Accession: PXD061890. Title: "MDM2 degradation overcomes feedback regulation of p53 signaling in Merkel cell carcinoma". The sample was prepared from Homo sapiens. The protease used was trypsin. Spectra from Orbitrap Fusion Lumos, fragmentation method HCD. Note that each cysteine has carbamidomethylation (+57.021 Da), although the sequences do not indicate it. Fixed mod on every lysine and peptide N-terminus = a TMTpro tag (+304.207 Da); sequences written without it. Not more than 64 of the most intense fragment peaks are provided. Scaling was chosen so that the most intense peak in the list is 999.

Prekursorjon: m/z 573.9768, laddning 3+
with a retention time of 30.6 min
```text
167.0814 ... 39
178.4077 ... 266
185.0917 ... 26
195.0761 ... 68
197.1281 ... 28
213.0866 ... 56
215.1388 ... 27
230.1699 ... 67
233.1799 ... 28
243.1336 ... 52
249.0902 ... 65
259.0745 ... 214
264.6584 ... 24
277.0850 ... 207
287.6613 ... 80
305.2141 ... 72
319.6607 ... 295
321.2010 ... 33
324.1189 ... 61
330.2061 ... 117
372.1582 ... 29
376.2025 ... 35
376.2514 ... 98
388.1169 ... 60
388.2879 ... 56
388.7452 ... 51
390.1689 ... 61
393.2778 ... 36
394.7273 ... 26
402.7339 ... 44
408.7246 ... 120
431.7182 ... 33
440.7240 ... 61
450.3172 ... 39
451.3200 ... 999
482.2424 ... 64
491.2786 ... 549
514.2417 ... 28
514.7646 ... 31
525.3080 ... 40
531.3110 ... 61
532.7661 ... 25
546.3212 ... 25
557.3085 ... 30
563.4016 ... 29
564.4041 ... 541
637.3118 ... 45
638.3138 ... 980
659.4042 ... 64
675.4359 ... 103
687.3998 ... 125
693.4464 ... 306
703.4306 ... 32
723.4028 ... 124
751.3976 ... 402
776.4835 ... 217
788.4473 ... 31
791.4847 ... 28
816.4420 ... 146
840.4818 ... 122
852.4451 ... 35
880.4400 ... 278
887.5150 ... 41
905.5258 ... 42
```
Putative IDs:
#1 ADM[+15.9949]LEM[+15.9949]ELK	99%
Modified residues: oxidation on M3 and oxidation on M6; Formula: C61[13C]14H128N12[15N]4O24S2; Protein match: Mitotic spindle assembly checkpoint protein MAD1 (MAD1L1, Q9Y6D9); Observed mass: 1718.909 Da; Order not fixed by the main ion series: none
Interpreted peaks: 451.3200 = y1; 638.3138 = b3; 491.2786 = b2; 564.4041 = y2; 751.3976 = b4; 693.4464 = y3; 880.4400 = b5; 776.4835 = y4-CH4SO; 259.0745 = internal EM[+15.9949]-H2O; 277.0850 = internal EM[+15.9949]; 816.4420 = b5-CH4SO; 687.3998 = b4-CH4SO; 723.4028 = a4; 840.4818 = y4; 675.4359 = y3-H2O; 376.2514 = b1; 305.2141 = intact tag; 249.0902 = internal EM[+15.9949]-CO; 390.1689 = internal M[+15.9949]LE; 243.1336 = internal LE; 905.5258 = y5-CH4SO; 852.4451 = a5; 372.1582 = internal M[+15.9949]LE-H2O; 215.1388 = internal LE-CO